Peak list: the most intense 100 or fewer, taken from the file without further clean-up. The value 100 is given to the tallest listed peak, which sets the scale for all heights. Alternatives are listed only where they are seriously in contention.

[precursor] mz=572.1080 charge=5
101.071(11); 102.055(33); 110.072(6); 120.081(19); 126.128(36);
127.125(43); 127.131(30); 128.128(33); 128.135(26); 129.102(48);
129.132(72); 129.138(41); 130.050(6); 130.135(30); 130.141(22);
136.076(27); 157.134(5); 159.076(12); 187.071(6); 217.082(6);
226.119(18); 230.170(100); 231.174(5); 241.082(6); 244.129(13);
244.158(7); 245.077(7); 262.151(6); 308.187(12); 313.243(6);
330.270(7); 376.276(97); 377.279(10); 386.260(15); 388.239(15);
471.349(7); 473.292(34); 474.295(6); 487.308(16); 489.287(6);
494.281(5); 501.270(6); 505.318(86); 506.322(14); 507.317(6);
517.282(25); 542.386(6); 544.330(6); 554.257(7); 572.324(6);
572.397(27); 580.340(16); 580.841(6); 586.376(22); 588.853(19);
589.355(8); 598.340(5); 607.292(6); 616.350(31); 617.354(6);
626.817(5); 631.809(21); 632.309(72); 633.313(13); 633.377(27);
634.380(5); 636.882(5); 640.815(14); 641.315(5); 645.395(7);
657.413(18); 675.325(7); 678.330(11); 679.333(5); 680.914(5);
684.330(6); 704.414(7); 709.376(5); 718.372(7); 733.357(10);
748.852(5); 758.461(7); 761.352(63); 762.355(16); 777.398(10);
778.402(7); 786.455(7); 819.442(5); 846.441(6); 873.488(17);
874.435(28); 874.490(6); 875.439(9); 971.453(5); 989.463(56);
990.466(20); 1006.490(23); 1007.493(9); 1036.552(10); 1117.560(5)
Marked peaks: [(376.276, "y1"), (505.318, "y2"), (633.377, "y3"), (704.414, "y4"), (819.442, "y5"), (588.853, "y6++"), (645.395, "y7++"), (680.914, "y8++"), (159.076, "b2"), (1117.560, "b8"), (640.815, "b9++"), (684.330, "b10++"), (748.852, "b11++"), (718.372, "b15+++"), (487.308, "y2-H2O"), (244.158, "y2-H2O++"), (616.350, "y3-NH3"), (308.187, "y3-H2O++"), (580.340, "y6-NH3++"), (636.882, "y7-NH3++"), (631.809, "b9-H2O++"), (675.325, "b10-H2O++"), (187.071, "DA internal"), (217.082, "SE internal"), (245.077, "ED internal"), (471.349, "LK(tmt) internal"), (473.292, "DK(tmt) internal"), (542.386, "ALK(tmt) internal"), (544.330, "K(tmt)DA internal"), (586.376, "LDK(tmt) internal"), (657.413, "ALK(tmt)D internal"), (101.071, "imm(Q)"), (102.055, "imm(E)"), (136.076, "imm(Y)"), (230.170, "tag ion"), (126.128, "reporter"), (127.125, "reporter"), (127.131, "reporter"), (128.128, "reporter"), (128.135, "reporter"), (129.132, "reporter"), (129.138, "reporter"), (130.135, "reporter"), (130.141, "reporter"), (231.174, "tag ion iso1"), (377.279, "y1 iso1"), (474.295, "DK(tmt) internal iso1"), (506.322, "y2 iso1"), (580.841, "y6-NH3++ iso1"), (589.355, "y6++ iso1"), (617.354, "y3-NH3 iso1"), (634.380, "y3 iso1"), (641.315, "b9++ iso1")]
Top candidate: GTEDELDK(tmt)YSEALK(tmt)DAQEK(tmt) 99%
Mods: a TMT 6/10/11-plex tag on K8, a TMT 6/10/11-plex tag on K14 and a TMT 6/10/11-plex tag on K19
Theoretical neutral mass: 2855.5009 Da
Share of listed intensity explained: 62%
Backbone bonds with an ion: 12 of 18
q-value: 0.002

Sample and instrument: The specimen is from Mus musculus. Experimental condition: material: heart; mixed conditions: sexes and strains or genotypes in one TMT set; fraction: 3. The protease used was trypsin. Spectra from Q Exactive HF, fragmentation method HCD.